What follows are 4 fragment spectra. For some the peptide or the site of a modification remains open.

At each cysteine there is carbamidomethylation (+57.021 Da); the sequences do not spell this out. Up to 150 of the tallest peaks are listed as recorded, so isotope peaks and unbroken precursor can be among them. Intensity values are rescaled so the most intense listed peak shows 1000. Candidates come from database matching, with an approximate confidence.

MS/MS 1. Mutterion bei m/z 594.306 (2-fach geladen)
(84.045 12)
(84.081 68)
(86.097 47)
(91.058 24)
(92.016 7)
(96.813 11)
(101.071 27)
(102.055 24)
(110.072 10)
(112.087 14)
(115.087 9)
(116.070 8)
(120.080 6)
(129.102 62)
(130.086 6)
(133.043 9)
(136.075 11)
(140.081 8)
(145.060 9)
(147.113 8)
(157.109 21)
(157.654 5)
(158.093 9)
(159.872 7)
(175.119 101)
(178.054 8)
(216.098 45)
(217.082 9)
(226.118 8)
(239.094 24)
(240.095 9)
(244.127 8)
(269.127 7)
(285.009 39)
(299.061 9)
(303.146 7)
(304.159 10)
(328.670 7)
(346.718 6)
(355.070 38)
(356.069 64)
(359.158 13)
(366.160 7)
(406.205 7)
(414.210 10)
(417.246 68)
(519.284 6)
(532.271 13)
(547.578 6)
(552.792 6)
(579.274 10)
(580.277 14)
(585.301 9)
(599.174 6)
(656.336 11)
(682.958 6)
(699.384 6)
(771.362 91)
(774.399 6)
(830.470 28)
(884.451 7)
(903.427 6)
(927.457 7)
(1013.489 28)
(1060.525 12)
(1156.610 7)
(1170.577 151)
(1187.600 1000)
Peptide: RQELEDLER 60%
Peaks accounted for:
84.045  imm E-H2O
86.097  imm L/I
101.071  imm Q
102.055  imm E
112.087  imm R-NH3
157.109  y1-H2O+
158.093  y1-NH3+
175.119  y1+
304.159  y2+
328.670  b5++
414.210  b3+
417.246  y3+
532.271  y4+
585.301  prec-H2O++
656.336  b5+
771.362  b6+
774.399  y6+
884.451  b7+
1013.489  b8+
1187.600  prec+

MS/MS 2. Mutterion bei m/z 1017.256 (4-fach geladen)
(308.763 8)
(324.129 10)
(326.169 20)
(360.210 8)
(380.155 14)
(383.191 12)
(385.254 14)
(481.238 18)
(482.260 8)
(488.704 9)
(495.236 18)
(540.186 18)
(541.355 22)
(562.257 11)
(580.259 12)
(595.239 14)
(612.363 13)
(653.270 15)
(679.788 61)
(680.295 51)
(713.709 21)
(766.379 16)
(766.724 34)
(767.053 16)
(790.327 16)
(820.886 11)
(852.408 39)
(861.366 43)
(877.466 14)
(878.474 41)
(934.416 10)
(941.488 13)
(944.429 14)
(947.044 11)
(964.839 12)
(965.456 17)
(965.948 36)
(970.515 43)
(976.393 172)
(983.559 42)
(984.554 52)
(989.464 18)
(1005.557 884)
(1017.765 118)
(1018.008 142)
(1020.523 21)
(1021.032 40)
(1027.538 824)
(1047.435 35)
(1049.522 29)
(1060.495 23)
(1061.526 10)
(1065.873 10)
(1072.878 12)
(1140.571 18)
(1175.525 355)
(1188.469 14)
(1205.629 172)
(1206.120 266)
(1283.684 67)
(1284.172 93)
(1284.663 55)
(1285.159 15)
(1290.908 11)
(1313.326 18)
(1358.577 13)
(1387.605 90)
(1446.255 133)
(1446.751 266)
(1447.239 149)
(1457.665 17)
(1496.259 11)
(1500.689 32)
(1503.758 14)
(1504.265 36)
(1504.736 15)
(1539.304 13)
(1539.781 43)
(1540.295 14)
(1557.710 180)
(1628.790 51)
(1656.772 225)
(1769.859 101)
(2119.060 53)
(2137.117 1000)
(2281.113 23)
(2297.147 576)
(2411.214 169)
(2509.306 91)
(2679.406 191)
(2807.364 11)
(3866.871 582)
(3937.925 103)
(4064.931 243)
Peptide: KAPD(-h2o)AGGCLHADPDLGVLCPTGCQLQEALLQQERPIR 80%
Peaks accounted for:
324.129  internal HAD
326.169  internal PDL
380.155  internal PD(-h2o)AGG
383.191  internal PDLG
385.254  y3+
482.260  internal PDLGV
495.236  b10++
540.186  internal PD(-h2o)AGGC
541.355  y4+
562.257  b7-NH3+
612.363  y10++
766.379  y19+++
852.408  b9+
941.488  y15++
965.456  b19++
989.464  b10+
1020.523  y17++
1021.032  y17++ isotope
1060.495  b11+
1140.571  y19-NH3++
1175.525  b12+
1205.629  y20++
1206.120  y20++ isotope
1283.684  y22++
1313.326  y36+++
1387.605  b14+
1446.255  y25++
1446.751  y25++ isotope
1457.665  b28++
1500.689  b15+
1503.758  y26++
1504.265  y26++ isotope
1539.304  y27++
1557.710  b16+
1628.790  a17+
1656.772  b17+
1769.859  b18+
2137.117  y18+
2297.147  y19+
2509.306  y21+
2679.406  y23+
3866.871  y35+
3937.925  y36+

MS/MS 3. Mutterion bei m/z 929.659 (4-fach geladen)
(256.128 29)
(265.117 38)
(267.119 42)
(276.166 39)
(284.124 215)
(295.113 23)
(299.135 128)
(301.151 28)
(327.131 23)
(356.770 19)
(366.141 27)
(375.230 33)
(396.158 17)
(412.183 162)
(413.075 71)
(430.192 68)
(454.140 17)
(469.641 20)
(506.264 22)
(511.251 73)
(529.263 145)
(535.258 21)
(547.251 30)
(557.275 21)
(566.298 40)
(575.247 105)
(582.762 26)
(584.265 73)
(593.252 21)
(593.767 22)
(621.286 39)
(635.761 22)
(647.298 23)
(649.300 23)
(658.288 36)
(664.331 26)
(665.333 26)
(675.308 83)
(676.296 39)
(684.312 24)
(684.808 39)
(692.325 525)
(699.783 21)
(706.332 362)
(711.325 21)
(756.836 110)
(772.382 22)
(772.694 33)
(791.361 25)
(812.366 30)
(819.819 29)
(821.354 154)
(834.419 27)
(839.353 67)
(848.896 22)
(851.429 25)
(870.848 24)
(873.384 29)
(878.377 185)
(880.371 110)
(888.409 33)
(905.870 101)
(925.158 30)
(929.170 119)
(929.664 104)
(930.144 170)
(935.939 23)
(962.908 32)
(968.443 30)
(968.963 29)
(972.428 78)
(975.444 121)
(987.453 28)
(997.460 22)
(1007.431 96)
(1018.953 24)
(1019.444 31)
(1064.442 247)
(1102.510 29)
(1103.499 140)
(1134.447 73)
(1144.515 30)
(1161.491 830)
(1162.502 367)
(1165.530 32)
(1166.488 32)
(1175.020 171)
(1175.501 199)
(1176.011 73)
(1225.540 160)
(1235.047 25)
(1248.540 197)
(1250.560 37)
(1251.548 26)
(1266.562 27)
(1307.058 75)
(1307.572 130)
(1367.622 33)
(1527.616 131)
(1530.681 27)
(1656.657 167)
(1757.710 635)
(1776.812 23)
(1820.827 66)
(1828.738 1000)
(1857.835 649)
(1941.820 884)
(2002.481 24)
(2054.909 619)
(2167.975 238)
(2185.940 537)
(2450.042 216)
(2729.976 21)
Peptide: unknown

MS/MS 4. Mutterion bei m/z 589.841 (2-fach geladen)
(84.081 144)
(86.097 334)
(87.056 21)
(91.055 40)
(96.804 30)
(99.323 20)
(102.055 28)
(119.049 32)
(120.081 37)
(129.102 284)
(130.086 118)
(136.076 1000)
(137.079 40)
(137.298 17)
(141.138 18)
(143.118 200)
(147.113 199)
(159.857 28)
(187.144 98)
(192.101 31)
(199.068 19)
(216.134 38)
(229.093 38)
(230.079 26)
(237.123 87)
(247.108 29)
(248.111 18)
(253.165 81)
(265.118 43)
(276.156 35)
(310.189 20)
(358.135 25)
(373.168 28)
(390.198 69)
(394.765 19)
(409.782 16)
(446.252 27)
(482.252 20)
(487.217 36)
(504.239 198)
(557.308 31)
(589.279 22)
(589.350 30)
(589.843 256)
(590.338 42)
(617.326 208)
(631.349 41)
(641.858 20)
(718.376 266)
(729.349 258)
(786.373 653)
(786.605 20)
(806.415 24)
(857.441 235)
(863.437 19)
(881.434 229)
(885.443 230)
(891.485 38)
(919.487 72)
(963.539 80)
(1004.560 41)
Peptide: SKEQLTPLIK, carrying a sodium ion in place of a proton (+21.982 Da) at an undetermined site 40%
Peaks accounted for:
84.081  imm K-NH3
86.097  imm L/I
129.102  y1-H2O+
130.086  y1-NH3+
147.113  y1+
216.134  b2+
589.843  prec++
891.485  a8+
919.487  b8+

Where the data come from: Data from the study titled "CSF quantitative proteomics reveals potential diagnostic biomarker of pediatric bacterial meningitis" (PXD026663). The sample analysed here came from Homo sapiens. The proteins had been digested by trypsin. Which instrument? Q Exactive. Processing: isotope clusters collapsed and converted to charge 1; other peaks left as measured.